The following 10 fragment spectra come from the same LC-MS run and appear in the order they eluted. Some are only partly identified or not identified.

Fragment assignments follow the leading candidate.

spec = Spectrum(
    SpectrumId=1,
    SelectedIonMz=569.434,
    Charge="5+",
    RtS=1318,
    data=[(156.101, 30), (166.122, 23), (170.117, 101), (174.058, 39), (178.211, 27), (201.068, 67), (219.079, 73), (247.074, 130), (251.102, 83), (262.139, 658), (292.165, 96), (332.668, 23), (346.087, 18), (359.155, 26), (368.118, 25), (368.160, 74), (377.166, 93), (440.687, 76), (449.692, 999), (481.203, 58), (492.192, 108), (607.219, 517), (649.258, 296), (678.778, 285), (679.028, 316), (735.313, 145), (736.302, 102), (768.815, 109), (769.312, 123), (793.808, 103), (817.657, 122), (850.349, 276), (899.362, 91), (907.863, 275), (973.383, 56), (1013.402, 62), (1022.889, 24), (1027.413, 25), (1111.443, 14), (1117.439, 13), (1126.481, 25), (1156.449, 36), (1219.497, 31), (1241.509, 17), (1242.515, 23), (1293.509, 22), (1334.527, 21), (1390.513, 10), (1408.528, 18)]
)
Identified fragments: none
Possible identities: unidentified

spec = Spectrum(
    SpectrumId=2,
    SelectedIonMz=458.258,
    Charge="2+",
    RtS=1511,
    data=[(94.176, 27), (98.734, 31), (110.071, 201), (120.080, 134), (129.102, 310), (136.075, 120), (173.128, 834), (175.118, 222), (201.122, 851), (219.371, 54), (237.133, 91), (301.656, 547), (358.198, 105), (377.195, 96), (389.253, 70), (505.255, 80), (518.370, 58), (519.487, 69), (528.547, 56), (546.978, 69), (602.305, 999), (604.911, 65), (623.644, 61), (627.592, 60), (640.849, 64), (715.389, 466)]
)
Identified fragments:
175.118,y1 +R
377.195,y3 +AM
505.255,y4 +Q
602.305,y5 +P
301.656,y5++
715.389,y6 +L
358.198,y6++
201.122,b2 +TV
173.128,a2
Possible identities:
#1 TVLPQAMR	0.90

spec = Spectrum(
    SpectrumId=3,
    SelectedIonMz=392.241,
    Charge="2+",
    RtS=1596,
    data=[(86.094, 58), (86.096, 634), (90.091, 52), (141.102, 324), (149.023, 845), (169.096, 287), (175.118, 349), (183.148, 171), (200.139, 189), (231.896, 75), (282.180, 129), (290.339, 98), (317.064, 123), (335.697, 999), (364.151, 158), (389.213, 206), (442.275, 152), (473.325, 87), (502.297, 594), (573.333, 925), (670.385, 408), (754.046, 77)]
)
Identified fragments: none
Possible identities: none found

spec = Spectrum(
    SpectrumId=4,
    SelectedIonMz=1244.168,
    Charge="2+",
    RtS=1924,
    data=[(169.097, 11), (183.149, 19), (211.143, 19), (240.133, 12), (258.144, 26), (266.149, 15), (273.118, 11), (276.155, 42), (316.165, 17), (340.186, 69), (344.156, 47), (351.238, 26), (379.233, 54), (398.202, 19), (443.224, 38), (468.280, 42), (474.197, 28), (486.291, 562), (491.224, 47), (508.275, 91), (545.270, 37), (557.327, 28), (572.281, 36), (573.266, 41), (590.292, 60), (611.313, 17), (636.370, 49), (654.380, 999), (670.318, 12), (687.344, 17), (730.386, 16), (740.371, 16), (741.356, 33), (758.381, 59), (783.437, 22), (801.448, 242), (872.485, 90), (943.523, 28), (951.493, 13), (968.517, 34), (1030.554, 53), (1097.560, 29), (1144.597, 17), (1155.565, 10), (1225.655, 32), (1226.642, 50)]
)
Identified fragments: none
Possible identities: no reliable match

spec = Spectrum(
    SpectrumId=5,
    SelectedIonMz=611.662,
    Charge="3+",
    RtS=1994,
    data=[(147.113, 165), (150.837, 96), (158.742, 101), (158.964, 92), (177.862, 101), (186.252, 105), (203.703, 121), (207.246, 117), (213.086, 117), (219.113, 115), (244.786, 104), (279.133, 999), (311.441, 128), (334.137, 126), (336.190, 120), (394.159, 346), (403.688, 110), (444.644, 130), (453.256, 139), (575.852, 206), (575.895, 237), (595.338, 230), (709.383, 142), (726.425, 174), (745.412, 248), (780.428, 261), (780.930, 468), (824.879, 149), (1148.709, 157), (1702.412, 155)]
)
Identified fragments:
147.113,y1 +K
595.338,y12++
709.383,y14++ +ID
780.428,y16++ +AA
780.930,y16++ 13C
Possible identities:
#1 IC[Carbamidomethyl]AAIDYGSAGARAPLVK	0.60

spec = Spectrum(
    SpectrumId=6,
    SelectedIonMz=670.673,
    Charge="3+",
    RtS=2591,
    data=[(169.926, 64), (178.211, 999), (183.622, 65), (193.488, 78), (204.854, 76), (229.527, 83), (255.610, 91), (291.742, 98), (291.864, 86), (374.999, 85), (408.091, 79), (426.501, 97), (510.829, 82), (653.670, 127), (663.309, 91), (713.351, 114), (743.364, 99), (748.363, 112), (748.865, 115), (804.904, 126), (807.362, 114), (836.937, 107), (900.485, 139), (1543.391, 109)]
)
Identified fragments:
663.309,y11++
748.363,y13++ +AV
804.904,y14++ +L
748.865,y13++ 13C
Possible identities:
#1 AATGTLAVDEDAHVWNLAR	0.60

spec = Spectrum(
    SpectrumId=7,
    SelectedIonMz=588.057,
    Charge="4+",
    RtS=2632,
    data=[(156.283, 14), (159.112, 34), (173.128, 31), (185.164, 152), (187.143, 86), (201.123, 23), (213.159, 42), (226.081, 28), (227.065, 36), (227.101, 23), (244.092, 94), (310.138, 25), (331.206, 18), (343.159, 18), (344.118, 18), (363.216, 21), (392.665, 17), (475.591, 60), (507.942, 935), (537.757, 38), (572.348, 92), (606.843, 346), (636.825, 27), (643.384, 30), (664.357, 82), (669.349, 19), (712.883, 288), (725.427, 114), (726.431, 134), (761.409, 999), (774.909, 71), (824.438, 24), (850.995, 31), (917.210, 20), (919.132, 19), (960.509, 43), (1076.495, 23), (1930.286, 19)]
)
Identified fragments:
331.206,y3 +GVR
572.348,y6 +GAL
643.384,y7 +A
537.757,b11++
636.825,b13++ +VV
Possible identities:
#1 DAARHPSPNAGVVEASFAGALGVR	0.60

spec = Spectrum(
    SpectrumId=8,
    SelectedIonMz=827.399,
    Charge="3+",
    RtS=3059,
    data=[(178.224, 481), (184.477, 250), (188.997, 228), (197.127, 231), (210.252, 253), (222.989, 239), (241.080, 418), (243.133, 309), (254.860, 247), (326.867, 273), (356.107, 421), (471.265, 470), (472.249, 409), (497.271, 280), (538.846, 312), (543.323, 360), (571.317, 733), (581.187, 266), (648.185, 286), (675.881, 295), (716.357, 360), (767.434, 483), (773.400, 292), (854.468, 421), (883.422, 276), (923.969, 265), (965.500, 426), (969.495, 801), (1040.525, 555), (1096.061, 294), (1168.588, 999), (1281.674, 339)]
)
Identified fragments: none
Possible identities: no confident match

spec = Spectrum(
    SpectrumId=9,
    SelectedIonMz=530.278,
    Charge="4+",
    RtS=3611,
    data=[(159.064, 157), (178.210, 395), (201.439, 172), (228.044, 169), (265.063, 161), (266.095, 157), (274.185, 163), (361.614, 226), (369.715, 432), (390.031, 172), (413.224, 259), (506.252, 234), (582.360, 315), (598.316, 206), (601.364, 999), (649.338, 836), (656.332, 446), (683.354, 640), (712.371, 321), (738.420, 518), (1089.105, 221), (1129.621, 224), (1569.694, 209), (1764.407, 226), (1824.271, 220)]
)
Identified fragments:
601.364,y5
738.420,y6 +H
369.715,y6++
649.338,y15+++
Possible identities:
#1 ATETWRFPPFFHALLER	0.90

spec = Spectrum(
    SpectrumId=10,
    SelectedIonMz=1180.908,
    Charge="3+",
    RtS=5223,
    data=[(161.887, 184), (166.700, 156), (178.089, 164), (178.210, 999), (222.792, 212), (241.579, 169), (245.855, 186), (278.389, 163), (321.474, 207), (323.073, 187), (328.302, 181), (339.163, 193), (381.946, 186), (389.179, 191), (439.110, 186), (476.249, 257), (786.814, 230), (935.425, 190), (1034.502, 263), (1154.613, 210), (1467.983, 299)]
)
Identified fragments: none
Possible identities: not identified

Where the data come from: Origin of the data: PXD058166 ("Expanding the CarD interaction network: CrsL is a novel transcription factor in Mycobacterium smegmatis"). Biological source: Mycolicibacterium smegmatis. Sample conditions: material: cells; genotype: ApeB-FLAG; treatment: anhydrotetracycline induction; dose: 10 ng/mL anhydrotetracycline; time: stationary phase (24 h); medium: Middlebrook 7H9 with 0.2% glycerol and 0.05% Tween 80; extract: anti-FLAG immunoprecipitation eluate. Enzymatic digestion was performed using trypsin. Tandem mass spectra were obtained on Orbitrap Fusion Lumos by means of HCD fragmentation.